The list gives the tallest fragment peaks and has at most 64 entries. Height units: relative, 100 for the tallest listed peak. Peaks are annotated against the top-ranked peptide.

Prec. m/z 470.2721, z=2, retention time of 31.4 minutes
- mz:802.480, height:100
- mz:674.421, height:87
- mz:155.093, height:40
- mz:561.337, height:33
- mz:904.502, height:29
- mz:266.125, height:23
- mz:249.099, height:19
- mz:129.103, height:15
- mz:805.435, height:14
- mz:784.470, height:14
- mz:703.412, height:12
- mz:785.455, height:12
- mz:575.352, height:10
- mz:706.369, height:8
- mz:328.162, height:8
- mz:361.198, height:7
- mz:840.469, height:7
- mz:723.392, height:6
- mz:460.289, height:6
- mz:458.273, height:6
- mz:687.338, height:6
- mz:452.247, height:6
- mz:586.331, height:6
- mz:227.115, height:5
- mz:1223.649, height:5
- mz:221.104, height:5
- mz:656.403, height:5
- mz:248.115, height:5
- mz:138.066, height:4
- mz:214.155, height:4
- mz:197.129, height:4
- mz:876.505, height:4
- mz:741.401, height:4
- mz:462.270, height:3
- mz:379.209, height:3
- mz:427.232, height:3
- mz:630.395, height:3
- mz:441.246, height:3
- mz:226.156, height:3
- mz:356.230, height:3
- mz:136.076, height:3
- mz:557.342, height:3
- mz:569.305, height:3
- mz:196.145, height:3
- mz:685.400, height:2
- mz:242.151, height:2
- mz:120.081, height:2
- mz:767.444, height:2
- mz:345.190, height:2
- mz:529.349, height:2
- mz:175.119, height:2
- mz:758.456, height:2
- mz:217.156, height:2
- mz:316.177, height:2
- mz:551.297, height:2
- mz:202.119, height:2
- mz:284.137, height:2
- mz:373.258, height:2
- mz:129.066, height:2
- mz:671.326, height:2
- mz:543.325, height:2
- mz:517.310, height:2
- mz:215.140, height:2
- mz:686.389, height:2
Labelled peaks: y7 802.480 | y6 674.421 | y5 561.337 | b2 266.125 | b2-NH3 249.099 | b7-NH3 805.435 | y7-H2O 784.470 | y7-NH3 785.455 | b6-NH3 706.369 | b3-H2O 361.198 | b6 723.392 | y4 460.289 | internal ITSR 458.273 | b2-H2O 248.115 | internal QI-CO 214.155 | internal IT-H2O 197.129 | b3 379.209 | y3-NH3 356.230 | internal QI 242.151 | internal TSR 345.190 | y2 217.156 | y3 373.258 | y5-H2O 543.325 | internal IT 215.140
Hits: {"HQITSRVV": 0.99}
PTMs: none; Precursor error: -0.1 ppm; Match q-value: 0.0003; Observed mass: 938.530 Da

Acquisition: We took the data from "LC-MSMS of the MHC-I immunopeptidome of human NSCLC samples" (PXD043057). Sample from Homo sapiens. Sample conditions: material: lung tumor tissue; clinical group: non-small cell lung carcinoma; extract: MHC class I immunoprecipitation (W6/32), eluted peptides. Digestion protocol: none (no protease). Acquisition instrument: orbitrap.